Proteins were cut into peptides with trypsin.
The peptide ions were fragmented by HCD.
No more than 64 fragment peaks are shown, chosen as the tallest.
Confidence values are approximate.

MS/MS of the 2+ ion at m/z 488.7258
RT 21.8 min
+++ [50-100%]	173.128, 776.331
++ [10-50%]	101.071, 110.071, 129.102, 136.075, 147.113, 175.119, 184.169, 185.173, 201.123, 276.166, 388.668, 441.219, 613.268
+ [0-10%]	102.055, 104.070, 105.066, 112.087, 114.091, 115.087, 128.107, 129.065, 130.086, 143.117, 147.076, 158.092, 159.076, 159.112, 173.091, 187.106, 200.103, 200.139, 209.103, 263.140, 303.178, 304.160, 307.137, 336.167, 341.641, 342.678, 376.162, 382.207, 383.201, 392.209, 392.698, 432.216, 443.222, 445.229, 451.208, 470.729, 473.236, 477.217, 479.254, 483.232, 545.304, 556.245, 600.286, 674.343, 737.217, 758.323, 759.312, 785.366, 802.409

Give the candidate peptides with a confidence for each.
TVYGN[Deamidated]HER
Confidence in the match: 0.99

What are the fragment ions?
{"102.055": "Imm-E", "110.071": "Imm-H", "112.087": "Imm-R-NH3", "136.075": "Imm-Y", "158.092": "y1-NH3", "173.128": "a2", "175.119": "y1", "201.123": "b2", "263.140": "int. VY", "304.160": "y2", "307.137": "y5++", "388.668": "y6++", "441.219": "y3", "556.245": "y4", "613.268": "y5", "758.323": "y6-H2O", "776.331": "y6"}

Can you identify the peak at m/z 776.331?
m/z 776.331 represents y6, namely the last 6 residues (YGNHER), charge 1+.

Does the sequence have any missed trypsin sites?
Missed cleavages: none.

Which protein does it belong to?
Acetyl-coenzyme A synthetase, cytoplasmic (ACSS2, Q9NR19), residues 528 to 535.